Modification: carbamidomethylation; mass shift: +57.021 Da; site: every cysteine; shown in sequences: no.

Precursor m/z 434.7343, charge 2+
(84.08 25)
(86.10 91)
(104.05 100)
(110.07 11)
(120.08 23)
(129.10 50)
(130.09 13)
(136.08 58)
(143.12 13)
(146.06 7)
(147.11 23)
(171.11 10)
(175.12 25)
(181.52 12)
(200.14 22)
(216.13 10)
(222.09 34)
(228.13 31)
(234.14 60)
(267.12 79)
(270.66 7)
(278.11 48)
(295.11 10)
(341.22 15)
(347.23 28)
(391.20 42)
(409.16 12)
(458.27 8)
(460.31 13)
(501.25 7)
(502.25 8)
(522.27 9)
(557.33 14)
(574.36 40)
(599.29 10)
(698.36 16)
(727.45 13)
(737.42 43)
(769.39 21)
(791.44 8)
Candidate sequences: {"MYNLISK": "firm, 99%"}
Modifications: none; Molecular formula: C39H65N9O11S; Calculated monoisotopic mass: 867.4524 Da; Matched intensity: 77%; Cleavages seen: 6 of 6; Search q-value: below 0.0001; Precursor neutral mass: 867.454 Da
Matched peaks: 84.08 imm K-NH3 | 86.10 imm L/I | 104.05 imm M | 129.10 y1-H2O | 130.09 y1-NH3 | 136.08 imm Y | 147.11 y1 | 200.14 int NL-CO | 216.13 y2-H2O | 228.13 int NL | 234.14 y2 | 267.12 a2 | 278.11 int YN | 295.11 b2 | 341.22 int NLI | 347.23 y3 | 391.20 int YNL | 409.16 b3 | 460.31 y4 | 557.33 y5-NH3 | 574.36 y5 | 737.42 y6

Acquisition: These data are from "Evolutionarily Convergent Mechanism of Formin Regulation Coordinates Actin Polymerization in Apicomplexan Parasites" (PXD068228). Sample origin: Toxoplasma gondii ME49. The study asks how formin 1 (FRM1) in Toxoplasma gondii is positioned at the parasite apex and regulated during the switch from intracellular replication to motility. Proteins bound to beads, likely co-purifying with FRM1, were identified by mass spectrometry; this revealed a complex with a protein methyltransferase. Experimental condition: strain: ME49; extract: in-gel tryptic digest. Peptides were produced with trypsin as the protease. Source instrument: Orbitrap Eclipse.